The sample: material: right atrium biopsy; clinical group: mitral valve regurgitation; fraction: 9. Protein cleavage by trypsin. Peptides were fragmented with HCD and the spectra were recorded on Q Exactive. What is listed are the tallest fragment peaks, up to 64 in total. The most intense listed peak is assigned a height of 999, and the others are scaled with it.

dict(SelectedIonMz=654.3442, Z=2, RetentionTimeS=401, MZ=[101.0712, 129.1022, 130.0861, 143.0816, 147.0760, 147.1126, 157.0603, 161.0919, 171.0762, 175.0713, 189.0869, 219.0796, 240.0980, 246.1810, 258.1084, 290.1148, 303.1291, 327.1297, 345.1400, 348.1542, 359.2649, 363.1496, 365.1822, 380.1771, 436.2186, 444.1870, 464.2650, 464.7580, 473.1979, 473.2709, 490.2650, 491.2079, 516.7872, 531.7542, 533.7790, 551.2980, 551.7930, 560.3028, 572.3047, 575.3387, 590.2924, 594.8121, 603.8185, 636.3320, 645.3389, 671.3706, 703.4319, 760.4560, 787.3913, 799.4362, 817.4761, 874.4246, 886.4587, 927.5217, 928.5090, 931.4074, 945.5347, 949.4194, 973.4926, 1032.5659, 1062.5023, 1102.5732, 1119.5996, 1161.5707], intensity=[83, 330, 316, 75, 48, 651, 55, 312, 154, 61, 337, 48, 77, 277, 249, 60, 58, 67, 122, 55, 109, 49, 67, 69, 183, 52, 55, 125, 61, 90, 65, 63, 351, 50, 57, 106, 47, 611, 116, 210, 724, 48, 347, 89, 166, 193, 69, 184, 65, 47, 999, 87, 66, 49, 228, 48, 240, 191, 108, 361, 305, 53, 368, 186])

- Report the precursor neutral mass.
  That works out to 1306.674 Da: (m/z − 1.00728) × 2.

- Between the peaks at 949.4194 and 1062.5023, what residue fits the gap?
  Spacing 113.0829 -> leucine or isoleucine (L/I), residue mass 113.0841.

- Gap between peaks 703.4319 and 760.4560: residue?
  The two peaks differ by 57.0241; this matches glycine (G), residue mass 57.0215.

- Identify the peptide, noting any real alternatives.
  TSSSQGGKSELVK (confidence 99%)

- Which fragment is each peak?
  101.0712 = imm. Q | 129.1022 = y1-18 | 130.0861 = y1-17 | 147.0760 = int(SS-28) | 147.1126 = y1 | 157.0603 = int(SS-18) | 161.0919 = a2 | 171.0762 = b2-18 | 175.0713 = int(SS) | 189.0869 = b2 | 246.1810 = y2 | 258.1084 = b3-18 | 303.1291 = int(SSQ) | 345.1400 = b4-18 | 359.2649 = y3 | 363.1496 = b4 | 464.2650 = y9-18^2 | 464.7580 = y9-17^2 | 473.1979 = b5-18 | 473.2709 = y9^2 | 491.2079 = b5 | 516.7872 = y10^2 | 531.7542 = b11^2 | 551.2980 = y11-18^2 | 551.7930 = y11-17^2 | 560.3028 = y11^2 | 575.3387 = y5 | 594.8121 = y12-18^2 | 603.8185 = y12^2 | 645.3389 = precursor-18^2 | 703.4319 = y6 | 760.4560 = y7 | 817.4761 = y8 | 927.5217 = y9-18 | 928.5090 = y9-17 | 931.4074 = b10-18 | 945.5347 = y9 | 949.4194 = b10 | 1032.5659 = y10 | 1062.5023 = b11 | 1102.5732 = y11-17 | 1119.5996 = y11 | 1161.5707 = b12

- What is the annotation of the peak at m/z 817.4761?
  m/z 817.4761: y8, the last 8 residues (GGKSELVK), charge 1+.

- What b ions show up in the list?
  b2, b4, b5, b10, b11 and b12.

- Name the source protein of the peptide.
  Succinate dehydrogenase assembly factor 4, mitochondrial (SDHAF4, Q5VUM1), residues 33 to 45.